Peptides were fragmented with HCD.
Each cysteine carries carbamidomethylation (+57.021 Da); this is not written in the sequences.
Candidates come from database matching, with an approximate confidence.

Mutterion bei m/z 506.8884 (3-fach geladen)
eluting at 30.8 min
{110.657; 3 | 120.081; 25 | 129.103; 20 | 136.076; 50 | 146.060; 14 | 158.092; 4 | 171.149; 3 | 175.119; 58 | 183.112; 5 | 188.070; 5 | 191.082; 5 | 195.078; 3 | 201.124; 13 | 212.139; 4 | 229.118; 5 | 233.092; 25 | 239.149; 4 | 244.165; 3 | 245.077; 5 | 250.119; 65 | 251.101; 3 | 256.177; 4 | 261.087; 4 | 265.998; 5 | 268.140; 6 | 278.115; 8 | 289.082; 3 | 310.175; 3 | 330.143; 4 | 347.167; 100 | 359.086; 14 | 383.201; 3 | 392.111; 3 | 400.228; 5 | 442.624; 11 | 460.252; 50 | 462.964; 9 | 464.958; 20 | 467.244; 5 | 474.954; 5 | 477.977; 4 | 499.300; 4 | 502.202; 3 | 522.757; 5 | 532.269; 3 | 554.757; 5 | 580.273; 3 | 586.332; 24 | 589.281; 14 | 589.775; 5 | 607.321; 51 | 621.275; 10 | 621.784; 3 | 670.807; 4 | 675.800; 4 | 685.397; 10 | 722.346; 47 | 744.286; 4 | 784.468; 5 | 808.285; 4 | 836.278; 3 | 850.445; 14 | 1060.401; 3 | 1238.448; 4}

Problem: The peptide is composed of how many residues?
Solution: It contains 12 residues.

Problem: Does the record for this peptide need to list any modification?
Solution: Yes, the peptide carries oxidation on M5.

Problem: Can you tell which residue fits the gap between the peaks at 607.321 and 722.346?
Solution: That is a gap of 115.025, so it matches aspartate (D) (residue mass 115.027).

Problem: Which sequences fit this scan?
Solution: NYDEM(+15.99)KDFIGDR (near certain)

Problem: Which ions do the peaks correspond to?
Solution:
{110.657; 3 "n/a" | 120.081; 25 "imm F" | 129.103; 20 "n/a" | 136.076; 50 "imm Y" | 146.060; 14 "n/a" | 158.092; 4 "y1-NH3" | 171.149; 3 "n/a" | 175.119; 58 "y1" | 183.112; 5 "n/a" | 188.070; 5 "n/a" | 191.082; 5 "n/a" | 195.078; 3 "n/a" | 201.124; 13 "n/a" | 212.139; 4 "n/a" | 229.118; 5 "n/a" | 233.092; 25 "n/a" | 239.149; 4 "n/a" | 244.165; 3 "n/a" | 245.077; 5 "internal DE" | 250.119; 65 "a2" | 251.101; 3 "n/a" | 256.177; 4 "n/a" | 261.087; 4 "b2-NH3" | 265.998; 5 "n/a" | 268.140; 6 "n/a" | 278.115; 8 "b2" | 289.082; 3 "n/a" | 310.175; 3 "n/a" | 330.143; 4 "y3-NH3" | 347.167; 100 "y3" | 359.086; 14 "n/a" | 383.201; 3 "n/a" | 392.111; 3 "internal DEM(+15.99)" | 400.228; 5 "n/a" | 442.624; 11 "n/a" | 460.252; 50 "y4" | 462.964; 9 "n/a" | 464.958; 20 "n/a" | 467.244; 5 "n/a" | 474.954; 5 "n/a" | 477.977; 4 "n/a" | 499.300; 4 "n/a" | 502.202; 3 "n/a" | 522.757; 5 "n/a" | 532.269; 3 "n/a" | 554.757; 5 "y9-H2O++" | 580.273; 3 "n/a" | 586.332; 24 "n/a" | 589.281; 14 "y10-CH4SO++" | 589.775; 5 "n/a" | 607.321; 51 "y5" | 621.275; 10 "y10++" | 621.784; 3 "n/a" | 670.807; 4 "n/a" | 675.800; 4 "n/a" | 685.397; 10 "n/a" | 722.346; 47 "y6" | 744.286; 4 "n/a" | 784.468; 5 "n/a" | 808.285; 4 "n/a" | 836.278; 3 "n/a" | 850.445; 14 "y7" | 1060.401; 3 "n/a" | 1238.448; 4 "n/a"}

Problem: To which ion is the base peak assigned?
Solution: The peak at m/z 347.167 is assigned to y3, which represents the last 3 residues (GDR), charge 1+.